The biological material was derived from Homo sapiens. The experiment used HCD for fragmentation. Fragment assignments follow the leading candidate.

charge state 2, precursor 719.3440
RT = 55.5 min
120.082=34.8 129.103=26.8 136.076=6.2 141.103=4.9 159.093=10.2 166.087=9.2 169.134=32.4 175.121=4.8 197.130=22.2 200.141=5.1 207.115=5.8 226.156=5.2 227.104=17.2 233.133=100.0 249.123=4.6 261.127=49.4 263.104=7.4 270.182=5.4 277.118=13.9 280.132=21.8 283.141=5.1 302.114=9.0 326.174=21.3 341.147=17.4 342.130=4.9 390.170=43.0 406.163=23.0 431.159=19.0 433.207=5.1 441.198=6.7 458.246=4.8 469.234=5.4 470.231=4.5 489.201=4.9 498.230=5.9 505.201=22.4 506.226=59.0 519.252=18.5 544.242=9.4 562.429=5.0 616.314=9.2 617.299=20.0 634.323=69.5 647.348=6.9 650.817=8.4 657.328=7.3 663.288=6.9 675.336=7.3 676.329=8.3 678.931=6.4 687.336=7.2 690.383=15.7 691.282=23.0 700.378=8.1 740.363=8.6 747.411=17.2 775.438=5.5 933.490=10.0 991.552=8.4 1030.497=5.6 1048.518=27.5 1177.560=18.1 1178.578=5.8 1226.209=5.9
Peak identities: 120.082 [imm. F]; 159.093 [imm. W]; 166.087 [y1]; 197.130 [b2-64]; 226.156 [int. KP]; 227.104 [int. PE]; 233.133 [a2]; 261.127 [b2]; 263.104 [y2-17]; 280.132 [y2]; 302.114 [int. DW]; 326.174 [b3-64]; 341.147 [int. PEN]; 390.170 [b3]; 431.159 [int. EDW]; 458.246 [y7-18^2]; 489.201 [y4-17]; 505.201 [b4]; 506.226 [y4]; 544.242 [int. LEDW]; 616.314 [y5-18]; 617.299 [y5-17]; 634.323 [y5]; 663.288 [a5]; 691.282 [b5]; 740.363 [b6-64]; 747.411 [y6]; 933.490 [y7]; 1030.497 [y8-18]; 1048.518 [y8]; 1177.560 [y9]
Peptide call: M[Oxidation]LEDWIKPENF
Est. probability: 99%
PTMs: oxidation on M1; Mass error: +6.1 ppm; Share of listed intensity explained: 70%; Bonds covered: 8 of 10; Protein's organism: Homo sapiens; Measured neutral mass: 1436.673 Da